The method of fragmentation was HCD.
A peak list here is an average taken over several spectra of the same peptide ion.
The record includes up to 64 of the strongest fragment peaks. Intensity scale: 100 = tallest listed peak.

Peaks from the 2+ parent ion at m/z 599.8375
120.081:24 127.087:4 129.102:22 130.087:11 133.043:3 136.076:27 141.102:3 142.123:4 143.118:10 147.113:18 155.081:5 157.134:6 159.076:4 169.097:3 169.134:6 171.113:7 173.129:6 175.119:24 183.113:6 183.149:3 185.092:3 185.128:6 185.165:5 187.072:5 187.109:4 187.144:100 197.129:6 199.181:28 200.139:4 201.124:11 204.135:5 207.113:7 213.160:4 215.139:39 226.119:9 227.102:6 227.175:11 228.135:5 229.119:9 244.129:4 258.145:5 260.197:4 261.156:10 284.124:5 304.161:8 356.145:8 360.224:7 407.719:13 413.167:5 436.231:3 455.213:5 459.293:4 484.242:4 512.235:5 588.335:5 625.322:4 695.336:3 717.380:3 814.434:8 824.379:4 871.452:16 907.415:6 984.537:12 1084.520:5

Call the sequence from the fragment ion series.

The precursor at m/z 599.8375, charge 2+, has a neutral mass of 1197.660 Da.

y series read C-terminus first; origin at water plus a proton (19.018):
y1 147.113: +128.095 = K
y2 261.156: +114.043 = N
y3 360.224: +99.068 = V
y4 459.293: +99.069 = V
y5 588.335: +129.042 = E
y6 717.380: +129.045 = E
y7 814.434: +97.054 = P
y8 871.452: +57.018 = G
y9 984.537: +113.085 = L/I
How far from the last y ion to MH+? 214.13 = a gap that fits L/I + T (order open)

So far the sequence reads <214.13>LGPEEVVNK, with masses in place of the unread parts. L is written for L/I.

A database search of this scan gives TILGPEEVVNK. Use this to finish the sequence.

214.13 = TI (calculated 214.132)
Total: 1197.661 Da calculated, 1197.660 Da from the precursor.

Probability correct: 99%
What each peak is:
m/z 127.09: int. GP-CO
m/z 129.10: y1-H2O
m/z 130.09: y1-NH3
m/z 143.12: int. LG-CO
m/z 147.11: y1
m/z 155.08: int. GP
m/z 171.11: int. LG
m/z 187.14: a2
m/z 197.13: b2-H2O
m/z 199.18: int. IL-CO
m/z 201.12: int. EV-CO
m/z 215.14: b2
m/z 227.10: int. PE
m/z 227.18: int. IL
m/z 229.12: int. EV
m/z 244.13: y2-NH3
m/z 261.16: y2
m/z 284.12: int. GPE
m/z 356.15: int. PEE
m/z 360.22: y3
m/z 407.72: y7++
m/z 413.17: int. GPEE
m/z 436.23: y8++
m/z 455.21: int. PEEV
m/z 459.29: y4
m/z 588.34: y5
m/z 717.38: y6
m/z 814.43: y7
m/z 871.45: y8
m/z 984.54: y9